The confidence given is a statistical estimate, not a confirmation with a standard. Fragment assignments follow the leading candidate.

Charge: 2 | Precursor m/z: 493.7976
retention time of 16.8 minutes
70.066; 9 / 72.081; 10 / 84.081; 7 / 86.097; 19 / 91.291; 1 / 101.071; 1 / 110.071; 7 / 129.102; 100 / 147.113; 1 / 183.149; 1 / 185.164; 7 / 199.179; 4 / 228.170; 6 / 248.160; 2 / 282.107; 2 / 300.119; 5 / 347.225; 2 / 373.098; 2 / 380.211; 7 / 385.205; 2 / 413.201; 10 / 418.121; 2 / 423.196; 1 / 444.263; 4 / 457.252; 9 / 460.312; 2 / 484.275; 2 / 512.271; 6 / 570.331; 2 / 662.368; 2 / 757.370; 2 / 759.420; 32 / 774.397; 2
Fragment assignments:
- imm(P), 70.066
- imm(V), 72.081
- imm(K-NH3), 84.081
- imm(L/I), 86.097
- y1-H2O, 129.102
- y1, 147.113
- b2, 228.170
- y2, 248.160
- int. PSD-H2O, 282.107
- int. PSD, 300.119
- y3, 347.225
- y7^2, 380.211
- int. PSDL, 413.201
- y8^2, 444.263
- y4, 460.312
- int. PSDLV, 512.271
- y6, 662.368
- y7, 759.420
Proposed peptide: VKPSDLVTK
Estimated probability: 0.99
Modifications: none
Formula: C44H79N11O14
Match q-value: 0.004
Measured neutral mass: 985.581 Da
Stretches of unproven order: S4-D5

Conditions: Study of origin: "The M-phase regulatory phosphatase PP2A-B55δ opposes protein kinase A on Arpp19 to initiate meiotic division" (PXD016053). The sample analysed here came from Xenopus laevis. Proteins trypsin-digested overnight, desalted on ZipTip C18; nanoLC (50 cm PepMap C18, 98 min gradient) on Q Exactive Plus, full scan 70,000 resolution, HCD Top20 data-dependent MS/MS. Cleavage enzyme: trypsin. Data acquired on Q Exactive Plus.